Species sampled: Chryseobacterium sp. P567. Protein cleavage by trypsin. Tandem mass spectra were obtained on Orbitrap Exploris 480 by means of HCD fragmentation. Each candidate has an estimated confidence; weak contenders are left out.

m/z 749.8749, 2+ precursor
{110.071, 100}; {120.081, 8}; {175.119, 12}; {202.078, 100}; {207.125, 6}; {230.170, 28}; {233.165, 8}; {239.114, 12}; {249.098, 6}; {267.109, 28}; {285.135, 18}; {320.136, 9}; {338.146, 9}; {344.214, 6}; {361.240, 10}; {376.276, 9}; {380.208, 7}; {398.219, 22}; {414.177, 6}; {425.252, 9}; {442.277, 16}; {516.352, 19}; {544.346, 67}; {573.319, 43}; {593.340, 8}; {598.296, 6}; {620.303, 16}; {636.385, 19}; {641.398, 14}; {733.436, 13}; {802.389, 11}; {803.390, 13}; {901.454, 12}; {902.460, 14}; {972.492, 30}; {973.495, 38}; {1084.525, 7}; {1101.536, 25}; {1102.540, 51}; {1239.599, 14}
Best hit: IFHEAVNDMPLGR - near certain
PTMs: none
Chemical formula: C66H103N19O19S
Precursor mass error: -3.1 ppm
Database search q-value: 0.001
Order not fixed by the main ion series: I1-H3, N7-D8, P10-G12
Annotated peaks: 110.071 is immonium H | 120.081 is immonium F | 175.119 is y1 | 233.165 is a2 | 320.136 is int(HEA-H2O) | 338.146 is int(HEA) | 380.208 is b3-H2O | 398.219 is b3 | 414.177 is int(FHE) | 425.252 is y4-NH3 | 442.277 is y4 | 573.319 is y5 | 598.296 is b5 | 802.389 is y7 | 901.454 is y8 | 902.460 is y8 isotope | 972.492 is y9 | 1101.536 is y10